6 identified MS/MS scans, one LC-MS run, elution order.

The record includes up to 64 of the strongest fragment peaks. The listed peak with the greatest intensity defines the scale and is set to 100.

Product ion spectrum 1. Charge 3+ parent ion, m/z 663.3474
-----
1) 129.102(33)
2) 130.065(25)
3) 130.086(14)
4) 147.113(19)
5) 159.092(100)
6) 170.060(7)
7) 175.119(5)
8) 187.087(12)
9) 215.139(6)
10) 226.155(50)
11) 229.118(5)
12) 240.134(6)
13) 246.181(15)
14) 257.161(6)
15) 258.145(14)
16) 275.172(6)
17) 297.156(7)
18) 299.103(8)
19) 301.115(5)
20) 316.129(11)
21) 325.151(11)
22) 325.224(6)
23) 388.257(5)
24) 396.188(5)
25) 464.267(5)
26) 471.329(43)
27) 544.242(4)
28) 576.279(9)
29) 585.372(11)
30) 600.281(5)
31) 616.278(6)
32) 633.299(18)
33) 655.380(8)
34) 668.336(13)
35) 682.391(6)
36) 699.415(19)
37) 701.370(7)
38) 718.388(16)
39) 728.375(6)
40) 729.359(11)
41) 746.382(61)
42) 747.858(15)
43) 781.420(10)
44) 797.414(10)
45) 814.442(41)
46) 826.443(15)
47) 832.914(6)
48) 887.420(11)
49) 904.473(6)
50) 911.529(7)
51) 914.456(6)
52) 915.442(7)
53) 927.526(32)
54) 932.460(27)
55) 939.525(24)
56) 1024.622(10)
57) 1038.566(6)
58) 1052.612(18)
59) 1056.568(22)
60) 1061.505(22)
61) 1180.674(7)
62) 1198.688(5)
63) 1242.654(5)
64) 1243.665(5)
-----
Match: KGFNEGLWEIDNNPKVK
P(correct): 0.99
Annotated peaks:
129.102: y1-H2O
130.086: y1-NH3
147.113: y1
159.092: immonium W
226.155: internal-PK
229.118: internal-ID
246.181: y2
301.115: internal-NEG
316.129: internal-WE
325.224: internal-PKV
464.267: y8 2+
471.329: y4
544.242: internal-WEID
576.279: b5
585.372: y5
616.278: b6-NH3
633.299: b6
682.391: y6-NH3
699.415: y6
718.388: a7
728.375: b7-H2O
729.359: b7-NH3
746.382: b7
797.414: y7-NH3
814.442: y7
904.473: a8
914.456: b8-H2O
915.442: b8-NH3
927.526: y8
932.460: b8
1038.566: y9-H2O
1056.568: y9
1061.505: b9
1242.654: y10
1243.665: y10 M+1

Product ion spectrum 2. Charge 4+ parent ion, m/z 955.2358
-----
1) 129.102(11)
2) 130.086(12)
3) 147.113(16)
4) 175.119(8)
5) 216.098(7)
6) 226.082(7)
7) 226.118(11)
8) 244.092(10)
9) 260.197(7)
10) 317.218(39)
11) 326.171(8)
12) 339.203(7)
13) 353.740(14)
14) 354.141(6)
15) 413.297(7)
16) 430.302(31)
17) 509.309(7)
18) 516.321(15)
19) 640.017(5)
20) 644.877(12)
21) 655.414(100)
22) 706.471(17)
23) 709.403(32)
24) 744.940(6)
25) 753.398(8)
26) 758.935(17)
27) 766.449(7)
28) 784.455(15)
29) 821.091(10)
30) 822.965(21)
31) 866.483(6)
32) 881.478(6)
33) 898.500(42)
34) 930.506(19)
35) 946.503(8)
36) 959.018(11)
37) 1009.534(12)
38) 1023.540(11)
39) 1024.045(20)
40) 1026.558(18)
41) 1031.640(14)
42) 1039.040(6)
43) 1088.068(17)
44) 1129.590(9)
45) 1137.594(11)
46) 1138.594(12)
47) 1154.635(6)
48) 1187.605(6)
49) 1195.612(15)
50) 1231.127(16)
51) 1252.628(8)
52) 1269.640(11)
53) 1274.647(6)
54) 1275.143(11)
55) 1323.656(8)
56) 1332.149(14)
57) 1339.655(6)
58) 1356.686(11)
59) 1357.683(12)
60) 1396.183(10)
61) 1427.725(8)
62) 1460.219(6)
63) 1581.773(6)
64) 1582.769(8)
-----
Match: KRKPPVPLDWAEVQSQGEETNASDQQNEPQLGLK as its M+1 isotope
P(correct): 0.90
Annotated peaks:
129.102: y1-H2O
130.086: y1-NH3
147.113: y1
216.098: internal-QS
226.118: internal-PQ
244.092: internal-DQ
260.197: y2
317.218: y3
326.171: internal-PLD
339.203: internal-PQL
353.740: b6 2+
413.297: b3
430.302: y4
509.309: internal-PQLGL
516.321: b9 2+
644.877: b11 2+
655.414: y6
706.471: b6
709.403: b12 2+
758.935: b13 2+
766.449: y7-H2O
784.455: y7
821.091: b22 3+
822.965: b14 2+
866.483: b15 2+
881.478: y8-NH3
898.500: y8
930.506: b16 2+
959.018: b17 2+
1009.534: y9-NH3
1023.540: b18 2+
1024.045: b18 2+ M+1
1026.558: y9
1031.640: b9
1088.068: b19 2+
1129.590: b20-H2O 2+
1137.594: y10-NH3
1138.594: b20 2+
1154.635: y10
1195.612: b21 2+
1231.127: b22 2+
1252.628: y11-NH3
1269.640: y11
1274.647: b23 2+
1275.143: b23 2+ M+1
1323.656: b24-NH3 2+
1332.149: b24 2+
1339.655: y12-NH3
1356.686: y12
1357.683: y12 M+1
1396.183: b25 2+
1427.725: y13
1460.219: b26 2+
1581.773: b28 2+

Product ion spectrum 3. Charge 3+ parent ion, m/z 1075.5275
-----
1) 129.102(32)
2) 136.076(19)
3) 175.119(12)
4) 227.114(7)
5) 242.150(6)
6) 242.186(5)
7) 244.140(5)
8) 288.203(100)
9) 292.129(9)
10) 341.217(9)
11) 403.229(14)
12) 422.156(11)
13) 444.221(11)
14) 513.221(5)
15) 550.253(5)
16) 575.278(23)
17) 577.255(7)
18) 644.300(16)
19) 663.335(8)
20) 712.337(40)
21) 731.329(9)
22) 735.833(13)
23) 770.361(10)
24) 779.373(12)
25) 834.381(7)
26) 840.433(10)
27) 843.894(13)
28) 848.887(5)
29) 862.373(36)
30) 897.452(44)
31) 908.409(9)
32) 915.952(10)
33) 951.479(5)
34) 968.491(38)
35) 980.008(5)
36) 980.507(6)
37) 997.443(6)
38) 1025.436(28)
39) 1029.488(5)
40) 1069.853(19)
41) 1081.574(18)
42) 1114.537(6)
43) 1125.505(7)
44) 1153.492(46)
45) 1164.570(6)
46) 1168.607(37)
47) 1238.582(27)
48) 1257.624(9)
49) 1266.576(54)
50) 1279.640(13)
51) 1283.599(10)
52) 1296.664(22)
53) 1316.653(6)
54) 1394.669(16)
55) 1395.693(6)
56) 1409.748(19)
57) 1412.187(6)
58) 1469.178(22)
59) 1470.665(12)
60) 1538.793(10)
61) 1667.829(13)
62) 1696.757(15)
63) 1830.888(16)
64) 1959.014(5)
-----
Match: SRAEAESMYQIKYEELQSLAGKHGDDLR
P(correct): 0.99
Annotated peaks:
136.076: immonium Y
175.119: y1
227.114: b2-NH3
242.150: internal-QI
242.186: internal-IK
244.140: b2
288.203: y2
292.129: internal-YQ
403.229: y3
422.156: internal-YEE
444.221: b4
513.221: b9 2+
550.253: internal-KYEE
575.278: y5
577.255: b10 2+
644.300: b6
712.337: y6
731.329: b7
770.361: b13-H2O 2+
779.373: b13 2+
834.381: a8
840.433: y7
843.894: b14 2+
862.373: b8
897.452: y8
908.409: b15 2+
915.952: y16 2+
968.491: y9
980.008: y17 2+
980.507: y17 2+ M+1
997.443: a9
1025.436: b9
1069.853: parent-NH3 3+
1081.574: y10
1125.505: a10
1153.492: b10
1164.570: b20 2+
1168.607: y11
1238.582: a11
1266.576: b11
1279.640: y12-NH3
1296.664: y12
1316.653: b23-H2O 2+
1394.669: b12
1409.748: y13
1469.178: b26 2+
1538.793: y14
1667.829: y15
1830.888: y16

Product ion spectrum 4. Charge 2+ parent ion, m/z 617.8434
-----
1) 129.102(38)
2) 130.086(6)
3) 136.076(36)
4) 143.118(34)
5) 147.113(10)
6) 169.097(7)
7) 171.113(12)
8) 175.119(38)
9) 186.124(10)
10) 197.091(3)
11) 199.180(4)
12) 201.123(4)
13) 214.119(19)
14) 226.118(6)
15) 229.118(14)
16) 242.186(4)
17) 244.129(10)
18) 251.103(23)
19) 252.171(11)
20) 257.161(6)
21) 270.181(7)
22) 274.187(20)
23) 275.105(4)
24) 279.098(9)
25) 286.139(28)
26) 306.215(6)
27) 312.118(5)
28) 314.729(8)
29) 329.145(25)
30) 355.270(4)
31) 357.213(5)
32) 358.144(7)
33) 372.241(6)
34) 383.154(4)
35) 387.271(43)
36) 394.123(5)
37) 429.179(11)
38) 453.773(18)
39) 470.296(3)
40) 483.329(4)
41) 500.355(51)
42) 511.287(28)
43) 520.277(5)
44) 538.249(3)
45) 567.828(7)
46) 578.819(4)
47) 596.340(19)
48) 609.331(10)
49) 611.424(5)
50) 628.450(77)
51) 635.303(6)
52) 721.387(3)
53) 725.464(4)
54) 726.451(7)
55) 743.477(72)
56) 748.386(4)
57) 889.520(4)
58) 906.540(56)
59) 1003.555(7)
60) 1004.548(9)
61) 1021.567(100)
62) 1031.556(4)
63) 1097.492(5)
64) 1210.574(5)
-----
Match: (carb)-GIDYDKLIVR
P(correct): 0.99
Annotated peaks:
136.076: immonium Y
175.119: y1
186.124: a2
201.123: internal-ID-CO
214.119: b2
229.118: internal-ID
242.186: internal-KL
244.129: internal-DK
251.103: internal-DY-CO
257.161: y2-NH3
274.187: y2
279.098: internal-DY
306.215: y5-NH3 2+
314.729: y5 2+
329.145: b3
355.270: internal-KLI
357.213: internal-DKL
372.241: y6 2+
387.271: y3
394.123: internal-DYD
453.773: y7 2+
470.296: internal-DKLI
483.329: y4-NH3
500.355: y4
511.287: y8 2+
520.277: internal-YDKL
567.828: y9 2+
609.331: parent-NH3 2+
611.424: y5-NH3
628.450: y5
725.464: y6-H2O
726.451: y6-NH3
743.477: y6
889.520: y7-NH3
906.540: y7
1003.555: y8-H2O
1004.548: y8-NH3
1021.567: y8

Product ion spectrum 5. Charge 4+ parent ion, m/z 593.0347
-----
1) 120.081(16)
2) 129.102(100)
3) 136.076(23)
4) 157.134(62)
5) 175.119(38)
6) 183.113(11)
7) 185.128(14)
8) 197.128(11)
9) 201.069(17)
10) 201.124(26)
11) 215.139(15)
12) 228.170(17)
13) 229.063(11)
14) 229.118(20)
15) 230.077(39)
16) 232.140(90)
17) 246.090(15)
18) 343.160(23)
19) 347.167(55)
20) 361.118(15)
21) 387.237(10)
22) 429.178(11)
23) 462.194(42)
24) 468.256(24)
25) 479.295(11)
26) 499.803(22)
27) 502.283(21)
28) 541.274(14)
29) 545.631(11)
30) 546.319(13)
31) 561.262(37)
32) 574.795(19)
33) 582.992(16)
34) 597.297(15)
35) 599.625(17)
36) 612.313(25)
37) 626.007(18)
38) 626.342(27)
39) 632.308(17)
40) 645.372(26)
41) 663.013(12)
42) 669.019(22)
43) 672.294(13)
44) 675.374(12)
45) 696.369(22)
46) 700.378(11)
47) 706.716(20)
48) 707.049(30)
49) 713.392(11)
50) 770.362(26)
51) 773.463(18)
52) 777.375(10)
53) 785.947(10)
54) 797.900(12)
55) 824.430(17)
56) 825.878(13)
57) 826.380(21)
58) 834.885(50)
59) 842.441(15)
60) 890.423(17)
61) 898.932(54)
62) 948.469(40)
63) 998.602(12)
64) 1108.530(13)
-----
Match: MNDIVKEFEDRGFVQVDDGR
P(correct): 0.99
Annotated peaks:
120.081: immonium F
175.119: y1
201.124: internal-DI-CO
228.170: internal-VK
229.063: b2-NH3
229.118: internal-DI
230.077: internal-ND
232.140: y2
246.090: b2
343.160: internal-NDI
347.167: y3
361.118: b3
462.194: y4
561.262: y5
574.795: y10 2+
599.625: y15 3+
632.308: y11 2+
672.294: y6-NH3
770.362: y13 2+
825.878: y14-H2O 2+
826.380: y14-H2O 2+ M+1
834.885: y14 2+
890.423: y15-NH3 2+
898.932: y15 2+
948.469: y16 2+

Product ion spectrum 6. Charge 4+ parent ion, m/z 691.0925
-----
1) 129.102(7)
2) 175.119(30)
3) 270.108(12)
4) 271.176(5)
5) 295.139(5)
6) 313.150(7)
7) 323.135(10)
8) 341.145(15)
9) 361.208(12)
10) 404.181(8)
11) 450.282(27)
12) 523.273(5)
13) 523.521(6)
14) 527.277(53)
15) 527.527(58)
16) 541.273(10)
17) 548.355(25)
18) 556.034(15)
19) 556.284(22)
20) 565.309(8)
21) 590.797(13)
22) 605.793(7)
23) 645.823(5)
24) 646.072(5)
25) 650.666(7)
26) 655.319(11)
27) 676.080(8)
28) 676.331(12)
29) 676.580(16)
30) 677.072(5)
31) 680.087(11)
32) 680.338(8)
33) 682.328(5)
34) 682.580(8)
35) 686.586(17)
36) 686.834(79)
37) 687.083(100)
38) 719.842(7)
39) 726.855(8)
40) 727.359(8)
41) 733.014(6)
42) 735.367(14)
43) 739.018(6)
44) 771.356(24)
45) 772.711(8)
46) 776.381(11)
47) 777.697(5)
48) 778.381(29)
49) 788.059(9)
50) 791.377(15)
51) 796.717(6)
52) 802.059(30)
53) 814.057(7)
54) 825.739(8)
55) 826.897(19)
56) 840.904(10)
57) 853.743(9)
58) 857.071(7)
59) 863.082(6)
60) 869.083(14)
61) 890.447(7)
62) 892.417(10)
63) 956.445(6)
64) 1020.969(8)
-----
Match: (pyro)-QASAAEDRIRELEEAMAGERDKFR
P(correct): 0.90
Annotated peaks:
175.119: y1
270.108: b3
313.150: a4
323.135: b4-H2O
341.145: b4
361.208: y5 2+
450.282: y3
541.273: b10 2+
565.309: y4
590.797: y10 2+
605.793: b11 2+
650.666: y16 3+
655.319: y11 2+
686.586: parent-H2O 4+
686.834: parent-NH3 4+
687.083: parent-NH3 4+ M+1
719.842: y12 2+
726.855: b13 2+
727.359: b13 2+ M+1
733.014: b20 3+
771.356: b21 3+
776.381: y13 2+
791.377: b14 2+
814.057: b22 3+
826.897: b15 2+
840.904: y14 2+
863.082: b23 3+
890.447: y7-NH3
892.417: b16 2+
956.445: b18 2+
1020.969: b19 2+

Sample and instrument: The sample derives from Homo sapiens. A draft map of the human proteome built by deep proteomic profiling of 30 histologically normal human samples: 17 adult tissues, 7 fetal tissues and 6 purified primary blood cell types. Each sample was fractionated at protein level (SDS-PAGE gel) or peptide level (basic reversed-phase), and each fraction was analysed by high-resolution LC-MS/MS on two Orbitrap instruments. The sample: clinical group: histologically normal; time: fetal; material: ovary; extract: basic reversed-phase peptide fractionation; method: basic reversed-phase fractionation, LTQ Orbitrap Elite; fraction: 12. Cleaved with trypsin. Fragmentation mode: HCD.